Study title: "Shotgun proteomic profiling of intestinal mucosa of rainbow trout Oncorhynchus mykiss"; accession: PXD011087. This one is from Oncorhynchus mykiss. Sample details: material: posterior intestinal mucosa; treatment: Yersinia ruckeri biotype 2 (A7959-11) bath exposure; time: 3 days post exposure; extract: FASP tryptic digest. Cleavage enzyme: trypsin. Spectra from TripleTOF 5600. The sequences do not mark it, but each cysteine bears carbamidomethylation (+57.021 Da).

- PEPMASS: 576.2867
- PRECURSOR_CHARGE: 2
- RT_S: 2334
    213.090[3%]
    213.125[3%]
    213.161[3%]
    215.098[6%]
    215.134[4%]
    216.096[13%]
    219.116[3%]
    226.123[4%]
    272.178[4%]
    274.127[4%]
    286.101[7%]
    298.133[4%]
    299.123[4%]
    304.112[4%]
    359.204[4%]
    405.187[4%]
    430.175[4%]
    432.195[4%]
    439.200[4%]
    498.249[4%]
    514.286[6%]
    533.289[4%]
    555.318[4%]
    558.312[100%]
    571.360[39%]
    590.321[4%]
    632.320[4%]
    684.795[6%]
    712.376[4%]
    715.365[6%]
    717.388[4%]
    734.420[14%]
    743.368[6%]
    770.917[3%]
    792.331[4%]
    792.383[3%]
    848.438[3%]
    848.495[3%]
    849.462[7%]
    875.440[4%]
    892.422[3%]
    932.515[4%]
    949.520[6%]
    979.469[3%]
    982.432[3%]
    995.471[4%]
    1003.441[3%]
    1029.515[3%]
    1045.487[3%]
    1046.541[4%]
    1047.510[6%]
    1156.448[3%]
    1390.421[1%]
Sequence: DSTNYPVSIR (0.90)
Modified residues: none
Molecular formula: C49H78N14O18
Precursor mass error: -2.6 ppm
Intensity explained: 21%
Bonds covered: 4 of 9
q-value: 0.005
Protein match: Trafficking protein particle complex subunit (trappc4, A0A060WG36)
Position in protein: 88-97
Measured neutral mass: 1150.559 Da
Peak assignments:
* 286.101 = b3-H2O
* 304.112 = b3
* 359.204 = y6-NH3(2+)
* 571.360 = y5
* 717.388 = y6-NH3
* 734.420 = y6
* 949.520 = y8